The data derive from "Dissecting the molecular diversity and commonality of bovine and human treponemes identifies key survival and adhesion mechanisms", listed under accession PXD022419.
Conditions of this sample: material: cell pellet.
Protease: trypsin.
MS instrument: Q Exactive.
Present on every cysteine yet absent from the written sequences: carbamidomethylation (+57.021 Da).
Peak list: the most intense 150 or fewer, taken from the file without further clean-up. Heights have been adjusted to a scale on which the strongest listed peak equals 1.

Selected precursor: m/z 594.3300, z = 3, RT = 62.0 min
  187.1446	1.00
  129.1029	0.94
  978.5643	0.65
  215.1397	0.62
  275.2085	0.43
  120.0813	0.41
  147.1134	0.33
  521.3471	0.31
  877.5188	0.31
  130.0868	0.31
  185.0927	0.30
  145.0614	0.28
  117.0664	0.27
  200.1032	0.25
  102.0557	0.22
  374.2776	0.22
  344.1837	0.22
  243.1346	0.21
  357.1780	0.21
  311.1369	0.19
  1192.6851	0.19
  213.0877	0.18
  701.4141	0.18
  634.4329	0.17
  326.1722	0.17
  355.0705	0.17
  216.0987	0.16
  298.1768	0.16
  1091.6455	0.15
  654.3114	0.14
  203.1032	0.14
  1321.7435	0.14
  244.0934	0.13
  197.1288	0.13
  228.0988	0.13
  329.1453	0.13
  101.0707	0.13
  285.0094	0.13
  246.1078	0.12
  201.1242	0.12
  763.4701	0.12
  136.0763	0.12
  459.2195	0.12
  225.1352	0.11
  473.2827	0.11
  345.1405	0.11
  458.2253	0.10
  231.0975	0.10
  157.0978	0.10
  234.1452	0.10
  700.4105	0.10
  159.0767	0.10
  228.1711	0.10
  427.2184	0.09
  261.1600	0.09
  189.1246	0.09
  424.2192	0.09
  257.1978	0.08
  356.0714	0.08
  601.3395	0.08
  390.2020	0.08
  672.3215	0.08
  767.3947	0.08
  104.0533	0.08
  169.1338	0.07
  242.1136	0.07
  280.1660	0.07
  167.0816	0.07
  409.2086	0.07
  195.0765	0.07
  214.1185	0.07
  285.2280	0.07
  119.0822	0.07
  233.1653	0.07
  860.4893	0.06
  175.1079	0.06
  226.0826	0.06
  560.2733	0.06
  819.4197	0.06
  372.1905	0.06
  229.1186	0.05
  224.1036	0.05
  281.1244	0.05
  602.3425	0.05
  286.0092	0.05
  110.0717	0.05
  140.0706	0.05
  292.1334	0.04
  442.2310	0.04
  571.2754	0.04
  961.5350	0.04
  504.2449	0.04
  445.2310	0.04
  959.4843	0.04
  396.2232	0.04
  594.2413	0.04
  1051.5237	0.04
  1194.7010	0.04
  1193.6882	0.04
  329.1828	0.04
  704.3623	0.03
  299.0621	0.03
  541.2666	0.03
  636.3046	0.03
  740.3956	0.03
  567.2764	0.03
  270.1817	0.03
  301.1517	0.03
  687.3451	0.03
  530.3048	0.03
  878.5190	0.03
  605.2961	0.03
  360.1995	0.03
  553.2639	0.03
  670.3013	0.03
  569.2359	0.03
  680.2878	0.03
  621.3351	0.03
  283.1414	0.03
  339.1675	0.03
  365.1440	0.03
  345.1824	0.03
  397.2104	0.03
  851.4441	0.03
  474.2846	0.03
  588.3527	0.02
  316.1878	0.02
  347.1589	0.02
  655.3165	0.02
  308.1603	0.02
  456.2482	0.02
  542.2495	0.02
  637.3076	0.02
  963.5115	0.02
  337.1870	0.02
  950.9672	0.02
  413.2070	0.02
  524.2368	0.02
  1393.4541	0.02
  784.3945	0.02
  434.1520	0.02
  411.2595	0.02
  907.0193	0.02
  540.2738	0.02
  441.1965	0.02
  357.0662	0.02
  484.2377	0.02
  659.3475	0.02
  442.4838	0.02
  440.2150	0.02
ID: SGTTLETLTNELFVKK (prob. 99%)
PTMs: none
Calculated monoisotopic mass: 1779.9618 Da
Matched intensity: 45%
Residues the ladder does not order: S1-G2, E6-T7
Peak assignments: [(102.0557, "imm. E"), (117.0664, "a2"), (120.0813, "imm. F"), (129.1029, "y1-H2O"), (130.0868, "y1-NH3"), (145.0614, "b2"), (147.1134, "y1"), (228.0988, "b3-H2O"), (246.1078, "b3"), (257.1978, "y2-H2O"), (275.2085, "y2"), (298.1768, "int TTL-H2O"), (316.1878, "int TTL"), (326.1722, "int TLE-H2O"), (329.1453, "b4-H2O"), (329.1828, "int LTN"), (339.1675, "int NEL-H2O"), (344.1837, "int TLE"), (345.1405, "int TNE"), (347.1589, "b4"), (357.1780, "int NEL"), (372.1905, "int ELF-H2O"), (374.2776, "y3"), (390.2020, "int ELF"), (442.2310, "b5-H2O"), (445.2310, "int TTLE"), (458.2253, "int LTNE"), (504.2449, "int NELF"), (521.3471, "y4"), (571.2754, "b6-H2O"), (634.4329, "y5"), (672.3215, "b7-H2O"), (763.4701, "y6"), (860.4893, "y7-NH3"), (877.5188, "y7"), (878.5190, "y7 iso1"), (961.5350, "y8-NH3"), (978.5643, "y8"), (1091.6455, "y9"), (1321.7435, "y11")]